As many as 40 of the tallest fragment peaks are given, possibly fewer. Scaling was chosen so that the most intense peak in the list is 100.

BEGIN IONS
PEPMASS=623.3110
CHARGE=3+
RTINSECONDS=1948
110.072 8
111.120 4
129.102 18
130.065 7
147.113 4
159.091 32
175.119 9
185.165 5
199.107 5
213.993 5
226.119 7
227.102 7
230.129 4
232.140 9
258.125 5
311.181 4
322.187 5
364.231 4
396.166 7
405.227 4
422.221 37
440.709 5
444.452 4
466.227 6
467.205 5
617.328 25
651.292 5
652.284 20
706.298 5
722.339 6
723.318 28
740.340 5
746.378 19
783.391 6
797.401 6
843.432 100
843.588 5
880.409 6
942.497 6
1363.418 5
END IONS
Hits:
* QFHAGQAWVPEKQEGR | very likely, 90%
PTMs: none; Chemical formula: C83H122N26O24; Precursor error: -0.7 ppm; Explained intensity: 74%; Bond coverage: 7 of 15; Source protein: Developmental pluripotency-associated protein 4 (DPPA4, Q7L190); Position in protein: 249-264; Protein's organism: Homo sapiens; Order not shown by the fragments: Q1-A7, K12-E14
Ions assigned:
843.432	y7
422.221	y7 2+
159.091	imm. W
723.318	b7-NH3
617.328	y5
652.284	b6-NH3
746.378	y6
232.140	y2
175.119	y1
110.072	imm. H
227.102	PE internal
396.166	b3-NH3
722.339	b7-H2O
942.497	y8
199.107	PE-CO internal
740.340	b7
258.125	b2-H2O
651.292	b6-H2O
467.205	b4-NH3

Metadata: Sample: Homo sapiens. Fragmentation method: HCD.